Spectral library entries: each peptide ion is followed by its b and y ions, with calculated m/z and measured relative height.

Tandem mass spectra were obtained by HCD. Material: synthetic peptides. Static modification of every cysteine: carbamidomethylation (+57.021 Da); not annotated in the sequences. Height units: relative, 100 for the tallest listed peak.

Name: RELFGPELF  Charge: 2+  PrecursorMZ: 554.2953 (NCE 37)
829.420/100 "b7";
603.325/50 "b5";
166.086/28 "y1";
546.303/9 "b4";
279.170/8 "y2";
942.504/7 "b8";
399.235/5 "b3";
700.378/5 "b6";
286.151/2 "b2"

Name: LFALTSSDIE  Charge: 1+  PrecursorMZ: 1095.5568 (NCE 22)
835.404/100 "y8";
948.504/75 "b9";
651.283/27 "y6";
546.329/23 "b5";
764.367/17 "y7";
332.197/14 "b3";
633.361/13 "b6";
445.281/11 "b4";
720.393/10 "b7";
550.235/7 "y5";
463.203/2 "y4";
261.160/1 "b2";
982.473/1 "y9"

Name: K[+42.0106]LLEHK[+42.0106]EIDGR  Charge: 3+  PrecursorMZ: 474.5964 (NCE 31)
232.140/100 "y2";
569.796/87 "y9 2+";
448.733/84 "y7 2+";
759.400/61 "y6";
626.338/60 "y10 2+";
589.294/56 "y5";
460.251/28 "y4";
284.197/24 "b2";
896.458/23 "y7";
513.254/20 "y8 2+";
347.167/19 "y3";
1025.501/12 "y8";
397.281/10 "b3";
663.382/10 "b5";
417.248/7 "b6 2+";
175.119/5 "y1";
526.324/3 "b4";
332.195/2 "b5 2+";
481.769/2 "b7 2+"

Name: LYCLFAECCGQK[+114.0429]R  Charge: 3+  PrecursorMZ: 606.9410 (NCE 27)
771.834/100 "y11 2+";
635.277/65 "y9 2+";
922.398/49 "y6";
602.337/40 "y4";
762.368/39 "y5";
277.155/35 "b2";
1122.478/35 "y8";
437.185/33 "b3";
691.819/32 "y10 2+";
1051.441/29 "y7";
853.366/26 "y12 2+";
175.119/22 "y1";
561.743/22 "y8 2+";
1269.546/19 "y9";
461.703/16 "y6 2+";
545.315/9 "y3";
417.257/7 "y2";
526.224/7 "y7 2+";
897.417/6 "b7";
381.687/5 "y5 2+"

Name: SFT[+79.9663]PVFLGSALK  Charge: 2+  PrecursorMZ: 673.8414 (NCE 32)
931.561/100 "y9";
735.440/58 "y7";
416.122/26 "b3";
235.108/25 "b2";
475.287/24 "y5";
834.508/22 "y8";
588.372/21 "y6";
466.284/20 "y9 2+";
147.113/12 "y1";
260.197/6 "y2";
331.234/3 "y3";
418.266/3 "y4";
1112.575/2 "y10"

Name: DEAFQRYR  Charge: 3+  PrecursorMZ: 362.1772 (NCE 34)
420.727/100 "y6 2+";
385.209/56 "y5 2+";
175.119/22 "y1";
311.675/19 "y4 2+";
245.077/11 "b2";
338.182/10 "y2";
485.249/10 "y7 2+";
247.645/6 "y3 2+";
622.342/2 "y4"

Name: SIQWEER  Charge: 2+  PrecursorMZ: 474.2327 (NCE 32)
747.342/100 "y5";
619.283/73 "y4";
175.119/50 "y1";
304.162/33 "y2";
201.123/28 "b2";
433.204/28 "y3";
329.182/7 "b3"

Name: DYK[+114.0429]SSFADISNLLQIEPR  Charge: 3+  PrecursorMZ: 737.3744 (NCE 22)
642.357/100 "y5";
755.441/81 "y6";
728.341/75 "b12 2+";
272.172/73 "y2";
514.298/58 "y4";
401.214/56 "y3";
848.912/28 "b14 2+";
784.883/24 "b13 2+";
1028.432/21 "b8";
671.799/20 "b11 2+";
1069.600/19 "y9";
521.235/18 "b3";
905.455/16 "b15 2+";
378.224/15 "y6 2+";
1141.516/15 "b9";
969.976/14 "b16 2+";
982.568/14 "y8";
868.525/12 "y7";
1342.591/12 "b11";
321.682/11 "y5 2+";
913.405/11 "b7";
1455.675/10 "b12";
571.262/8 "b9 2+";
842.368/8 "b6";
614.778/7 "b10 2+";
608.267/6 "b4";
1228.548/6 "b10";
535.304/5 "y9 2+";
1568.759/5 "b13";
491.788/4 "y8 2+";
966.513/4 "y16 2+";
175.119/3 "y1";
279.098/3 "b2";
434.766/3 "y7 2+";
514.720/3 "b8 2+";
845.444/3 "y15 2+";
591.846/2 "y10 2+";
695.299/2 "b5"

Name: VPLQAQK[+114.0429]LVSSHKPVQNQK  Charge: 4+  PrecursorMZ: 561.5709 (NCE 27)
715.403/100 "y18 3+";
626.344/92 "y11 2+";
576.810/69 "y10 2+";
713.394/42 "y6";
682.886/38 "y12 2+";
683.052/31 "y17 3+";
533.294/17 "y9 2+";
357.201/14 "y6 2+";
637.367/14 "b6";
197.128/13 "b2";
645.357/13 "y16 3+";
903.503/11 "y15 2+";
803.955/10 "y13 2+";
496.798/9 "b8 2+";
536.306/9 "y13 3+";
967.532/9 "y16 2+";
421.248/8 "y7 2+";
417.898/7 "y11 3+";
489.778/7 "y8 2+";
147.113/6 "y1";
438.271/6 "b4";
509.308/6 "b5";
765.941/6 "b13 2+";
389.214/5 "y3";
602.671/5 "y15 3+";
310.213/3 "b3";
510.963/3 "b13 3+"

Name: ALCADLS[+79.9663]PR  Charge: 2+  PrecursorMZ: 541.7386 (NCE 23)
449.678/100 "y7 2+";
898.349/51 "y7";
738.318/47 "y6";
345.159/26 "b3";
185.128/24 "b2";
667.281/22 "y5";
272.172/20 "y2";
439.170/11 "y3";
506.220/10 "y8 2+";
552.254/9 "y4";
531.223/5 "b5";
416.196/3 "b4";
644.307/2 "b6";
175.119/1 "y1"